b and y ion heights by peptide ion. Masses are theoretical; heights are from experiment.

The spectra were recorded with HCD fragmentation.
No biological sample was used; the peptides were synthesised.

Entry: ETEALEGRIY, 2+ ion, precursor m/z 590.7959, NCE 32
  182.081	100 (y(1))
  231.098	67 (b(2))
  637.330	46 (y(5))
  508.288	35 (y(4))
  750.414	35 (y(6))
  821.452	32 (y(7))
  950.494	32 (y(8))
  360.140	11 (b(3))
  431.177	6 (b(4))
  886.427	5 (b(8))
  295.165	3 (y(2))
  451.266	3 (y(3))
  411.229	2 (y(7)++)
  999.511	2 (b(9))
  375.711	1 (y(6)++)

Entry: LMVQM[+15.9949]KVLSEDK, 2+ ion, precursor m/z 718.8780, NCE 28
  596.816	100 (y(10)++)
  245.132	75 (b(2))
  262.140	50 (y(2))
  478.214	50 (y(4))
  662.336	50 (y(11)++)
  591.298	25 (y(5))
  1192.624	25 (y(10))

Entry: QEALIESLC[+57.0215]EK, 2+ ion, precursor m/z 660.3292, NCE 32
  765.345	100 (y(6))
  878.429	83 (y(7))
  636.302	56 (y(5))
  436.186	49 (y(3))
  1062.550	42 (y(9))
  329.146	34 (b(3))
  258.108	30 (b(2))
  991.513	26 (y(8))
  549.270	18 (y(4))
  276.155	12 (y(2))
  147.113	10 (y(1))
  442.230	9 (b(4))
  1191.593	5 (y(10))
  1173.546	2 (b(10))